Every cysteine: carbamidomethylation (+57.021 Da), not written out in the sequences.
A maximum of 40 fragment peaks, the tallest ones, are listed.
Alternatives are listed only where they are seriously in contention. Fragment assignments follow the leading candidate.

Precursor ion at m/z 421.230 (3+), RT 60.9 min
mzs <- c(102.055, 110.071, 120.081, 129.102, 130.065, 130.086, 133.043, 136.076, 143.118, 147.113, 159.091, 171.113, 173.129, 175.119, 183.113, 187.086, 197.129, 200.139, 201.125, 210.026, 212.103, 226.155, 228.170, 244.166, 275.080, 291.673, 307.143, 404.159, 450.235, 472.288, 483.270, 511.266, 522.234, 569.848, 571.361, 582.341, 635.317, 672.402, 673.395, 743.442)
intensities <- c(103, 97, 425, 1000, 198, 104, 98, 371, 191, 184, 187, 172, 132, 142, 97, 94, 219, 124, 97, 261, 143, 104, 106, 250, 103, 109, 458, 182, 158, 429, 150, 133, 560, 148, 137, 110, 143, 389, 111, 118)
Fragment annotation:
* 147.113 = y1
* 307.143 = y2
* 522.234 = y4
* 635.317 = y5
* 228.170 = b2
* 129.102 = y1-H2O
* 130.086 = y1-NH3
* 404.159 = y3-NH3
* 133.043 = imm C(cam)
* 159.091 = imm W
Leading candidate: VKVWNLTNCK
Posterior probability: 0.99
Monoisotopic mass: 1260.6649 Da | Explained intensity: 36% | Bond coverage: 5 of 9 | Source protein: Small ribosomal subunit protein RACK1 (DPMN_025472, A0A9D4LPD0) | Protein positions: 170-179 | Precursor neutral mass: 1260.668 Da | Order not shown by the fragments: V1-K2, V3-N5, T7-N8

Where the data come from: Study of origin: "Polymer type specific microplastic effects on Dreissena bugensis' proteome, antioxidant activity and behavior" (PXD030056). The sample is from Dreissena rostriformis bugensis. Experimental condition: material: digestive gland. Protein digestion was performed with trypsin. Instrument = Q Exactive HF-X.